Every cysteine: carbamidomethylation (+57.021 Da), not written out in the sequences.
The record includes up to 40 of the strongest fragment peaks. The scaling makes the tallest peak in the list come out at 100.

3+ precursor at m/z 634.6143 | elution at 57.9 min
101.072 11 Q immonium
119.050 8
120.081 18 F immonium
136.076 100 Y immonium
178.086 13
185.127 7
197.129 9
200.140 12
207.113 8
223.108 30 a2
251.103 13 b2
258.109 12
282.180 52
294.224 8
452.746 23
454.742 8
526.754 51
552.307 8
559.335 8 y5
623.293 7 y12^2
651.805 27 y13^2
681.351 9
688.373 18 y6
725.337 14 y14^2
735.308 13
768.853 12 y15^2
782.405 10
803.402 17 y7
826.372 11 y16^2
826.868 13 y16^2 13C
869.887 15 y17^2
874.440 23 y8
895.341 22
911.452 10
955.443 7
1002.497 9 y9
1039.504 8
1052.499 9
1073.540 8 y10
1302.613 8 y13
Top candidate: YSDSFGGDAQADEGQARK, probability 0.99
Modified residues: none | Share of listed intensity explained: 54% | Backbone bonds with an ion: 12 of 17 | Organism: Homo sapiens | Measured neutral mass: 1900.821 Da

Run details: The sample was taken from Homo sapiens. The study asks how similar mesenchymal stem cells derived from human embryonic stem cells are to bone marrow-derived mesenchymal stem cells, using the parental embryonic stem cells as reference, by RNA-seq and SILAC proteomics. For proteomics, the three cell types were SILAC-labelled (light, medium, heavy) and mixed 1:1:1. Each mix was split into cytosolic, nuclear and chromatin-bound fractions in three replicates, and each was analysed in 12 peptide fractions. Experimental condition: material: cultured cells; method: SILAC triplex (light, medium, heavy), Q Exactive HCD DDA; mixed cell types: embryonic stem cells, embryonic stem cell-derived MSC, bone marrow-derived MSC; extract: cytosolic protein fraction; fraction: 1. The technique used to fragment the peptides was HCD.